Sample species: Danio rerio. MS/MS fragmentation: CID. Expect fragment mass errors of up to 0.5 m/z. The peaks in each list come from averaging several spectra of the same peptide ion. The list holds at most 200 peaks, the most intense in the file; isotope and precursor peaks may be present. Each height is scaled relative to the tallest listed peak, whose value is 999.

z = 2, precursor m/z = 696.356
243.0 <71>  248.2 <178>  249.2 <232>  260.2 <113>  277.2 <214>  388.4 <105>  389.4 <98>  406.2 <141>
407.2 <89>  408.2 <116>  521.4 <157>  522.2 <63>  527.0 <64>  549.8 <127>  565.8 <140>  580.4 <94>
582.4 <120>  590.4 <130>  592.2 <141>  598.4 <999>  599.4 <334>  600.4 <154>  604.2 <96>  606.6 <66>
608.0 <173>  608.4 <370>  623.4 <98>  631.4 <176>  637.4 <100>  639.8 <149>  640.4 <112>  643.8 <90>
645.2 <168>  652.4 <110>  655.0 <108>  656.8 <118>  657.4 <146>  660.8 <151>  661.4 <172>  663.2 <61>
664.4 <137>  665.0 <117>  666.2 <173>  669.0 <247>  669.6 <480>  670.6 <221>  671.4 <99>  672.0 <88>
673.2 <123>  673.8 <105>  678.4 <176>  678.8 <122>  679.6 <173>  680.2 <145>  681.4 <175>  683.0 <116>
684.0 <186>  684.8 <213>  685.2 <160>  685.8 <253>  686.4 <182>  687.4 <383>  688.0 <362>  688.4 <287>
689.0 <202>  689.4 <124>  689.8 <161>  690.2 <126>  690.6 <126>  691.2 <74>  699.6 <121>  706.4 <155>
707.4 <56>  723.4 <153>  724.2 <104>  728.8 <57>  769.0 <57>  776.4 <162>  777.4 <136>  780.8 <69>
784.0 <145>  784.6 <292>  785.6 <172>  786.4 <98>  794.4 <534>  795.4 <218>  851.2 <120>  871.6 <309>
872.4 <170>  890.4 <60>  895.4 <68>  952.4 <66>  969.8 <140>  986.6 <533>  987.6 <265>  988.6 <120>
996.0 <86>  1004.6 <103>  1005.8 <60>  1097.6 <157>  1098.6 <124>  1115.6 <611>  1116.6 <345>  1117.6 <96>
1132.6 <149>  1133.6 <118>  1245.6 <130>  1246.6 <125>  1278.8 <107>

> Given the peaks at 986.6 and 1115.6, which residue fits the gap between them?
Measured gap 129.0 versus residue mass 129.0: a match to glutamate (E).

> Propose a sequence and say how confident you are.
IYEDSDAPLQLK
Match confidence: 0.99

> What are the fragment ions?
598.4 (y5) | 1115.6 (y10) | 794.4 (b7) | 986.6 (y9) | 669.6 (y6) | 687.4 (p-H2O²⁺) | 608.4 (b5) | 1116.6 (y10+i) | 599.4 (y5+i) | 871.6 (y8) | 784.6 (y7) | 987.6 (y9+i) | 249.2 (a2) | 670.6 (y6+i) | 795.4 (b7+i) | 277.2 (b2) | 785.6 (y7+i) | 872.4 (y8+i) | 776.4 (b7-H2O) | 521.4 (b4) | 723.4 (b6) | 1132.6 (b10) | 406.2 (b3) | 590.4 (b5-H2O) | 1245.6 (b11) | 1246.6 (b11+i) | 1133.6 (b10+i) | 260.2 (y2) | 1278.8 (y11) | 388.4 (y3) | 1004.6 (b9) | 580.4 (a5 or y5-H2O)

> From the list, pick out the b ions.
b2, b3, b4, b5, b6, b7, b9, b10 and b11.

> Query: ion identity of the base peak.
m/z 598.4 is labelled y5, which refers to the last 5 residues (PLQLK), charge 1+.